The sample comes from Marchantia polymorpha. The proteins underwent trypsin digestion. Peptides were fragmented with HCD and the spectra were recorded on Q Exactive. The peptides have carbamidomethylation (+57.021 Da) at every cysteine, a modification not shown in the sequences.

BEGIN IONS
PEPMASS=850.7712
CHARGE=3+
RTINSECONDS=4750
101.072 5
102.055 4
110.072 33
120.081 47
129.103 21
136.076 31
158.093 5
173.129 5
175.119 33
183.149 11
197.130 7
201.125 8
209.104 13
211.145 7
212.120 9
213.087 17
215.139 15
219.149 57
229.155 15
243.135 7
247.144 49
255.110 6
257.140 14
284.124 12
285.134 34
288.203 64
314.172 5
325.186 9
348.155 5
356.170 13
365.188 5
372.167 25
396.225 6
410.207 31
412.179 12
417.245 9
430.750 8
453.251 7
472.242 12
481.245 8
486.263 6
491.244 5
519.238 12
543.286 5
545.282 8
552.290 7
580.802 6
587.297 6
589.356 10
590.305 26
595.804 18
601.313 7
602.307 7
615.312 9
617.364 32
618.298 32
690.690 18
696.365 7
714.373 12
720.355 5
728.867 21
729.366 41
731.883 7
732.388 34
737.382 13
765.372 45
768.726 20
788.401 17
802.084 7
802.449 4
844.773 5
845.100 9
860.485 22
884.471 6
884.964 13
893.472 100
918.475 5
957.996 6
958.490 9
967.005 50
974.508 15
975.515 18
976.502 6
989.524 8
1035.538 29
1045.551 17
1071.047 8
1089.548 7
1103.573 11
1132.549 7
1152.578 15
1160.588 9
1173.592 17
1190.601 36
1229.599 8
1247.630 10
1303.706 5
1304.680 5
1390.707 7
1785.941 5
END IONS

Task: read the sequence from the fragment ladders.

From precursor m/z 850.7712 and charge 3+, the neutral mass comes to 2549.292 Da.

y ions read from the C-terminal end; the starting point is water plus a proton (19.018):
y1 175.119: +156.101 = R
y2 288.203: +113.084 = L/I
y3 417.245: +129.042 = E
y5 617.364: +200.119 = perhaps L/I + S, or T + V (order unknown)
y6 732.388: +115.024 = D
y7 860.485: +128.097 = K
y8 989.524: +129.039 = E
y9 1103.573: +114.049 = N
y10 1190.601: +87.028 = S
y12 1390.707: +200.106 = perhaps L/I + S, or T + V (order unknown)
y? 1785.941: +395.234 = a gap, left open
Step from the last y ion to MH+: 764.36 = a gap, left open

Here is the b series, read from the N-terminus and starting from a proton (1.007):
b2 247.144: +246.137 = perhaps F + V (order unknown)
b3 410.207: +163.063 = Y
b4 481.245: +71.038 = A
b5 618.298: +137.053 = H
b6 765.372: +147.074 = F
b8 975.515: +210.143 = perhaps L/I + P (order unknown)
b9 1089.548: +114.033 = N
b10 1160.588: +71.040 = A
b11 1247.630: +87.042 = S

Joining the ladders at b 1247.630 and y 1190.601: 113.08 = L/I

So far the sequence reads <gap 246.137>YAHF<gap 210.143>NASLSNEKD<gap 200.119>ELR, with masses in place of the unread parts. L is written for L/I.

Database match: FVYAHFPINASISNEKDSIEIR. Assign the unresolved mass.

The gap of 246.137 is FV, calculated 246.137.
The gap of 210.143 is PI, calculated 210.137.
The gap of 200.119 is SI, calculated 200.116.
Peptide mass: 2549.291 Da (calculated).

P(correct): 0.99
Peaks accounted for: immonium E (102.055), immonium H (110.072), immonium F (120.081), immonium Y (136.076), y1-NH3 (158.093), internal SI-CO (173.129), y1 (175.119), internal PI-CO (183.149), internal SI (201.125), internal AH (209.104), internal PI (211.145), internal IE-CO (215.139), a2 (219.149), internal IE (243.135), b2 (247.144), internal HF-CO (257.140), internal HF (285.134), y2 (288.203), internal PIN (325.186), internal AHF (356.170), internal YAH (372.167), internal PINA (396.225), b3 (410.207), y3 (417.245), y7++ (430.750), a4 (453.251), b4 (481.245), y8-H2O++ (486.263), internal YAHF (519.238), y9-H2O++ (543.286), b9++ (545.282), y9++ (552.290), b10++ (580.802), y10-NH3++ (587.297), a5 (590.305), y10++ (595.804), b11-H2O++ (615.312), y5 (617.364), b5 (618.298), y6-H2O (714.373), y6 (732.388), a6 (737.382), b6 (765.372), y20+++ (768.726), y14++ (788.401), precursor-H2O+++ (844.773), precursor-NH3+++ (845.100), y7 (860.485), y16-H2O++ (884.471), y16-NH3++ (884.964), y16++ (893.472), y17-H2O++ (957.996), y17-NH3++ (958.490), y17++ (967.005), b8 (975.515), y8 (989.524), y18++ (1035.538), y19++ (1071.047), b9 (1089.548), y9 (1103.573), y20++ (1152.578), b10 (1160.588), y10-NH3 (1173.592), y10 (1190.601), b11-H2O (1229.599), b11 (1247.630), y12 (1390.707), y16 (1785.941)